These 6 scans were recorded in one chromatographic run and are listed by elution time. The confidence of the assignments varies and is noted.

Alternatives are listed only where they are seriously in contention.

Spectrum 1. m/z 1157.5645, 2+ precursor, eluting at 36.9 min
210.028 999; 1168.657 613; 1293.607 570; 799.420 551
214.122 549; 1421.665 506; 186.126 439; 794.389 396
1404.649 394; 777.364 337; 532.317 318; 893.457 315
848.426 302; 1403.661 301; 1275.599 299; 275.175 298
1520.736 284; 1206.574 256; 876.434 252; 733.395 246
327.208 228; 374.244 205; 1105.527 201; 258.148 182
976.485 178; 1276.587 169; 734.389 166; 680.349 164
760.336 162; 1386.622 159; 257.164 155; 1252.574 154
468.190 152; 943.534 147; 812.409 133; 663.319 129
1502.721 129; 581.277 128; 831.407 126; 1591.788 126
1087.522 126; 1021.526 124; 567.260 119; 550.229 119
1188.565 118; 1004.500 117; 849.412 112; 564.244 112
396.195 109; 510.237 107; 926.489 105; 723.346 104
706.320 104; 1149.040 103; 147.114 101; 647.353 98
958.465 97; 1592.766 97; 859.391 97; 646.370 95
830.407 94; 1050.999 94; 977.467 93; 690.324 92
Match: NVLD(-18.01)GQNAVQSTEQDSNGTVQK
Match probability: 85%
Modifications: dehydration on D4; Mass error: +13.5 ppm; Share of listed intensity explained: 64%; Stretches of unproven order: N1-V2, D4-N7, S16-N17, G18-T19
Annotation:
210.028 999 = none; 1168.657 613 = none; 1293.607 570 = y12+; 799.420 551 = none
214.122 549 = b2+; 1421.665 506 = y13+; 186.126 439 = a2+; 794.389 396 = b8+
1404.649 394 = y13-NH3+; 777.364 337 = b8-NH3+; 532.317 318 = y5+; 893.457 315 = b9+
848.426 302 = y8+; 1403.661 301 = y13-H2O+; 1275.599 299 = y12-H2O+; 275.175 298 = y2+
1520.736 284 = y14+; 1206.574 256 = y11+; 876.434 252 = b9-NH3+; 733.395 246 = y7+
327.208 228 = b3+; 374.244 205 = y3+; 1105.527 201 = y10+; 258.148 182 = y2-NH3+
976.485 178 = y9+; 1276.587 169 = y12-NH3+; 734.389 166 = none; 680.349 164 = none
760.336 162 = none; 1386.622 159 = none; 257.164 155 = y2-H2O+; 1252.574 154 = none
468.190 152 = none; 943.534 147 = none; 812.409 133 = none; 663.319 129 = none
1502.721 129 = y14-H2O+; 581.277 128 = none; 831.407 126 = none; 1591.788 126 = y15+
1087.522 126 = y10-H2O+; 1021.526 124 = b10+; 567.260 119 = none; 550.229 119 = none
1188.565 118 = y11-H2O+; 1004.500 117 = b10-NH3+; 849.412 112 = none; 564.244 112 = none
396.195 109 = internal LD(-18.01)GQ; 510.237 107 = none; 926.489 105 = none; 723.346 104 = b7+
706.320 104 = b7-NH3+; 1149.040 103 = p-NH3++; 147.114 101 = y1+; 647.353 98 = none
958.465 97 = y9-H2O+; 1592.766 97 = none; 859.391 97 = none; 646.370 95 = none
830.407 94 = y8-H2O+; 1050.999 94 = y20++; 977.467 93 = none; 690.324 92 = none

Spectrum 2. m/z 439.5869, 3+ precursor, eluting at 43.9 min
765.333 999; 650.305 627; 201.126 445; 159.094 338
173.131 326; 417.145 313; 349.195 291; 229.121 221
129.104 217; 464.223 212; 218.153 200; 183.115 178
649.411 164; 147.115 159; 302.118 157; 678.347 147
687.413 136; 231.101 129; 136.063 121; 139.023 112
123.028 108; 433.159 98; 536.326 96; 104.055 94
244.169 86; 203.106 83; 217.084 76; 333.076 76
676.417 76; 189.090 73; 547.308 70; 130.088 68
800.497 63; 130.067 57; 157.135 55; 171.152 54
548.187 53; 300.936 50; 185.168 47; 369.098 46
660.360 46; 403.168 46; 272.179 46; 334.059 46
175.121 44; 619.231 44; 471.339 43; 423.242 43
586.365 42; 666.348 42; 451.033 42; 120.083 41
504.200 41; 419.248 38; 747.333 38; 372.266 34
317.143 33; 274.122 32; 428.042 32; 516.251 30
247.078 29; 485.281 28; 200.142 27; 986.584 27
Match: ISEWLTDVKPK isolated at M+1
Match probability: 99%
Modifications: none; Share of listed intensity explained: 29%; Source protein: Glycosyltransferase (C122C_0939, A0A9Q3SXF6); Stretches of unproven order: I1-S2
Annotation:
765.333 999 = none; 650.305 627 = none; 201.126 445 = b2+; 159.094 338 = imm. W
173.131 326 = a2+; 417.145 313 = none; 349.195 291 = none; 229.121 221 = none
129.104 217 = y1-H2O+; 464.223 212 = none; 218.153 200 = none; 183.115 178 = b2-H2O+
649.411 164 = none; 147.115 159 = y1+; 302.118 157 = none; 678.347 147 = none
687.413 136 = y6+; 231.101 129 = none; 136.063 121 = none; 139.023 112 = none
123.028 108 = none; 433.159 98 = none; 536.326 96 = none; 104.055 94 = none
244.169 86 = y2+; 203.106 83 = none; 217.084 76 = none; 333.076 76 = none
676.417 76 = none; 189.090 73 = none; 547.308 70 = none; 130.088 68 = y1-NH3+
800.497 63 = y7+; 130.067 57 = none; 157.135 55 = none; 171.152 54 = none
548.187 53 = none; 300.936 50 = none; 185.168 47 = none; 369.098 46 = none
660.360 46 = none; 403.168 46 = internal SEW; 272.179 46 = none; 334.059 46 = none
175.121 44 = none; 619.231 44 = none; 471.339 43 = y4+; 423.242 43 = none
586.365 42 = y5+; 666.348 42 = none; 451.033 42 = none; 120.083 41 = none
504.200 41 = none; 419.248 38 = none; 747.333 38 = none; 372.266 34 = y3+
317.143 33 = none; 274.122 32 = none; 428.042 32 = none; 516.251 30 = b4+
247.078 29 = none; 485.281 28 = y8-NH3++; 200.142 27 = none; 986.584 27 = y8+

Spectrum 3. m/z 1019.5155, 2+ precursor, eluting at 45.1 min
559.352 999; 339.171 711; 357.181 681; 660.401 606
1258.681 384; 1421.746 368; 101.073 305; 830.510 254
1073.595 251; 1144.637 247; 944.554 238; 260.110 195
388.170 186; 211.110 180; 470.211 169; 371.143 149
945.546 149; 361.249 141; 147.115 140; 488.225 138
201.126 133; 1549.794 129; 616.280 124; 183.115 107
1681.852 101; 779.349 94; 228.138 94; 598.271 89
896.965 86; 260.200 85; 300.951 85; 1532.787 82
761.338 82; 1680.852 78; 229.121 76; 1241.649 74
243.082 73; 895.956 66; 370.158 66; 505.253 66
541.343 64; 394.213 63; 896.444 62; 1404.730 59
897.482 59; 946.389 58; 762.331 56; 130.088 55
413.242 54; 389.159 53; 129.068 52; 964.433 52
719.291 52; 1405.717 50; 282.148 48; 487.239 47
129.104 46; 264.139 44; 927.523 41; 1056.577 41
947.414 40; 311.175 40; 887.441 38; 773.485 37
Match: EVQMQYNAENGITPTTIK isolated at M+1
Match probability: 99%
Modifications: none; Share of listed intensity explained: 85%; Source protein: UvrABC system protein B (uvrB, A0A9Q3SW02); Stretches of unproven order: E1-V2, P14-T15
Annotation:
559.352 999 = y5+; 339.171 711 = b3-H2O+; 357.181 681 = b3+; 660.401 606 = y6+
1258.681 384 = y12+; 1421.746 368 = y13+; 101.073 305 = imm. Q; 830.510 254 = y8+
1073.595 251 = y10+; 1144.637 247 = y11+; 944.554 238 = y9+; 260.110 195 = internal QM
388.170 186 = internal QMQ; 211.110 180 = b2-H2O+; 470.211 169 = b4-H2O+; 371.143 149 = none
945.546 149 = none; 361.249 141 = y3+; 147.115 140 = y1+; 488.225 138 = b4+
201.126 133 = a2+; 1549.794 129 = y14+; 616.280 124 = b5+; 183.115 107 = none
1681.852 101 = y15+ 13C; 779.349 94 = b6+; 228.138 94 = internal VQ; 598.271 89 = b5-H2O+
896.965 86 = none; 260.200 85 = y2+; 300.951 85 = none; 1532.787 82 = y14-NH3+
761.338 82 = b6-H2O+; 1680.852 78 = y15+; 229.121 76 = b2+; 1241.649 74 = y12-NH3+
243.082 73 = none; 895.956 66 = y16-H2O++; 370.158 66 = none; 505.253 66 = none
541.343 64 = y5-H2O+; 394.213 63 = none; 896.444 62 = y16-NH3++; 1404.730 59 = y13-NH3+
897.482 59 = none; 946.389 58 = none; 762.331 56 = none; 130.088 55 = y1-NH3+
413.242 54 = internal ITPT; 389.159 53 = none; 129.068 52 = none; 964.433 52 = b8+
719.291 52 = none; 1405.717 50 = none; 282.148 48 = none; 487.239 47 = internal VQMQ
129.104 46 = y1-H2O+; 264.139 44 = none; 927.523 41 = y9-NH3+; 1056.577 41 = y10-NH3+
947.414 40 = b8-NH3+; 311.175 40 = none; 887.441 38 = none; 773.485 37 = y7+

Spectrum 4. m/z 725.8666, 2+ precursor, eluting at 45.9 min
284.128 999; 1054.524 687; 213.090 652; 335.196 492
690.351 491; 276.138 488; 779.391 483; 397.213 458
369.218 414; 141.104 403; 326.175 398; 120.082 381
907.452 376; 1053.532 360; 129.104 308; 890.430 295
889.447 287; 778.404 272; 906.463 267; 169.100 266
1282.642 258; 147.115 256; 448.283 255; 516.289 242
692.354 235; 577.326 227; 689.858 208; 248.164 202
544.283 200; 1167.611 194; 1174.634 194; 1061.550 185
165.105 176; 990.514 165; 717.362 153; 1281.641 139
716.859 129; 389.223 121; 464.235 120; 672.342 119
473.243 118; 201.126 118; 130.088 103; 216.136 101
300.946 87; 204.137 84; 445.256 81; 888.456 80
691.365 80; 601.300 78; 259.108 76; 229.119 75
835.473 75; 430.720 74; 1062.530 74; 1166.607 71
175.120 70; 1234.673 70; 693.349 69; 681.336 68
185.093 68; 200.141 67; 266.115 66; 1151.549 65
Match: APDLFQSN(+0.98)EISTK
Match probability: 99%
Modifications: deamidation on N8; Mass error: +13.7 ppm; Share of listed intensity explained: 77%; Stretches of unproven order: none
Annotation:
284.128 999 = b3+; 1054.524 687 = y9+; 213.090 652 = internal PD; 335.196 492 = y3+
690.351 491 = y12++; 276.138 488 = internal FQ; 779.391 483 = y7+; 397.213 458 = b4+
369.218 414 = a4+; 141.104 403 = a2+; 326.175 398 = internal PDL; 120.082 381 = imm. F
907.452 376 = y8+; 1053.532 360 = none; 129.104 308 = y1-H2O+; 890.430 295 = y8-NH3+
889.447 287 = y8-H2O+; 778.404 272 = none; 906.463 267 = none; 169.100 266 = b2+
1282.642 258 = y11+; 147.115 256 = y1+; 448.283 255 = y4+; 516.289 242 = a5+
692.354 235 = y6+; 577.326 227 = y5+; 689.858 208 = none; 248.164 202 = y2+
544.283 200 = b5+; 1167.611 194 = y10+; 1174.634 194 = none; 1061.550 185 = none
165.105 176 = none; 990.514 165 = none; 717.362 153 = p-H2O++ 13C; 1281.641 139 = none
716.859 129 = p-H2O++; 389.223 121 = internal LFQ; 464.235 120 = none; 672.342 119 = b6+
473.243 118 = internal PDLF; 201.126 118 = internal IS; 130.088 103 = y1-NH3+; 216.136 101 = none
300.946 87 = none; 204.137 84 = none; 445.256 81 = none; 888.456 80 = none
691.365 80 = none; 601.300 78 = none; 259.108 76 = none; 229.119 75 = internal DL
835.473 75 = none; 430.720 74 = none; 1062.530 74 = none; 1166.607 71 = none
175.120 70 = none; 1234.673 70 = none; 693.349 69 = none; 681.336 68 = y12-H2O++
185.093 68 = internal PD-CO; 200.141 67 = none; 266.115 66 = b3-H2O+; 1151.549 65 = none

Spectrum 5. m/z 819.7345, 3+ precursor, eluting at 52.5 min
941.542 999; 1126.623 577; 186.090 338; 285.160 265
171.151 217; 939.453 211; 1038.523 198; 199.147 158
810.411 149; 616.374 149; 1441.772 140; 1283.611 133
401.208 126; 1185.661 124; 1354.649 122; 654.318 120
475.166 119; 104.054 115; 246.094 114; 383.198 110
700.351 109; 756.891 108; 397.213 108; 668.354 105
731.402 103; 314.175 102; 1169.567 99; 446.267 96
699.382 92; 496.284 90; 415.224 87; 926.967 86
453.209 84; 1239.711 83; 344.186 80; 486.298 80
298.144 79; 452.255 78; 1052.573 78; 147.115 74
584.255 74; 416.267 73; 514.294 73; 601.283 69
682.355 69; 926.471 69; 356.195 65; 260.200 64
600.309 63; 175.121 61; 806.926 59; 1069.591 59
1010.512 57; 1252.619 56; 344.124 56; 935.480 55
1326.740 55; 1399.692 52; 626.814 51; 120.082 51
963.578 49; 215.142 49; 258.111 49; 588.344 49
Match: MNNDIQEVLFNQDNIHDAAVR isolated at M+1
Match probability: 70%
Other candidates: MNNDIQ(+0.98)EVLFNQDNIHDAAVR (20%)
Source protein: Hypoxanthine phosphoribosyltransferase (hpt, A0A9Q3XUM9)
Annotation under the best match:
941.542 999 = none; 1126.623 577 = none; 186.090 338 = none; 285.160 265 = none
171.151 217 = none; 939.453 211 = none; 1038.523 198 = none; 199.147 158 = none
810.411 149 = none; 616.374 149 = none; 1441.772 140 = none; 1283.611 133 = none
401.208 126 = none; 1185.661 124 = none; 1354.649 122 = none; 654.318 120 = none
475.166 119 = b4+; 104.054 115 = imm. M; 246.094 114 = b2+; 383.198 110 = none
700.351 109 = y12++; 756.891 108 = y13++; 397.213 108 = none; 668.354 105 = y6+
731.402 103 = none; 314.175 102 = none; 1169.567 99 = none; 446.267 96 = none
699.382 92 = none; 496.284 90 = none; 415.224 87 = none; 926.967 86 = y16-NH3++ 13C
453.209 84 = none; 1239.711 83 = none; 344.186 80 = none; 486.298 80 = none
298.144 79 = none; 452.255 78 = none; 1052.573 78 = none; 147.115 74 = none
584.255 74 = none; 416.267 73 = y4+; 514.294 73 = none; 601.283 69 = none
682.355 69 = none; 926.471 69 = y16-NH3++; 356.195 65 = none; 260.200 64 = none
600.309 63 = none; 175.121 61 = y1+; 806.926 59 = none; 1069.591 59 = none
1010.512 57 = y9+; 1252.619 56 = y11+; 344.124 56 = none; 935.480 55 = none
1326.740 55 = none; 1399.692 52 = y12+; 626.814 51 = y11++; 120.082 51 = imm. F
963.578 49 = none; 215.142 49 = none; 258.111 49 = none; 588.344 49 = none

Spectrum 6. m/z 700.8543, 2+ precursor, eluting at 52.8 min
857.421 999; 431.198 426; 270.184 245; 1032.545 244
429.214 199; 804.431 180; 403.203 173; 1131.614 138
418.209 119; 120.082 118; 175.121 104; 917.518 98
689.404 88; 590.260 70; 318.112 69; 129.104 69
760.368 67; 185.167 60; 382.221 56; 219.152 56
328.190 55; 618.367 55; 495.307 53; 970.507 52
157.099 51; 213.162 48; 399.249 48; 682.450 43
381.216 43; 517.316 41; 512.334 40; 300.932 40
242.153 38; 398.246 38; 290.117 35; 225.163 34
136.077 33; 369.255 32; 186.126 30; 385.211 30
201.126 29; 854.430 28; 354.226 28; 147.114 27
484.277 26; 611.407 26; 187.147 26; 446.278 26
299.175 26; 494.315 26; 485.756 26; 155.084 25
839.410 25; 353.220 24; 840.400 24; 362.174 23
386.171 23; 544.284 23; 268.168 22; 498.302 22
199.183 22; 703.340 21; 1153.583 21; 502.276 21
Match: N(-17.03)GYIIPGLGDAGDR
Match probability: 70%
Annotation:
857.421 999 = y9+; 431.198 426 = b4+; 270.184 245 = none; 1032.545 244 = none
429.214 199 = y9++; 804.431 180 = none; 403.203 173 = a4+; 1131.614 138 = none
418.209 119 = y4+; 120.082 118 = none; 175.121 104 = y1+; 917.518 98 = none
689.404 88 = none; 590.260 70 = y6+; 318.112 69 = b3+; 129.104 69 = none
760.368 67 = y8+; 185.167 60 = none; 382.221 56 = none; 219.152 56 = none
328.190 55 = none; 618.367 55 = none; 495.307 53 = none; 970.507 52 = y10+
157.099 51 = none; 213.162 48 = none; 399.249 48 = none; 682.450 43 = none
381.216 43 = none; 517.316 41 = none; 512.334 40 = none; 300.932 40 = none
242.153 38 = none; 398.246 38 = none; 290.117 35 = a3+; 225.163 34 = none
136.077 33 = imm. Y; 369.255 32 = none; 186.126 30 = none; 385.211 30 = none
201.126 29 = none; 854.430 28 = none; 354.226 28 = none; 147.114 27 = none
484.277 26 = none; 611.407 26 = none; 187.147 26 = none; 446.278 26 = none
299.175 26 = none; 494.315 26 = none; 485.756 26 = y10++; 155.084 25 = internal PG
839.410 25 = y9-H2O+; 353.220 24 = none; 840.400 24 = y9-NH3+; 362.174 23 = none
386.171 23 = none; 544.284 23 = b5+; 268.168 22 = internal IPG; 498.302 22 = none
199.183 22 = none; 703.340 21 = y7+; 1153.583 21 = none; 502.276 21 = none

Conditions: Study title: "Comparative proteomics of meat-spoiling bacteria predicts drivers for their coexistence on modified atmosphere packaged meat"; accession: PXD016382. Recorded for this sample: material: bacterial cells; medium: meat simulation medium; time: exponential growth phase. The peptides come from proteins digested with trypsin. Instrument = Q Exactive HF-X; fragmentation = HCD.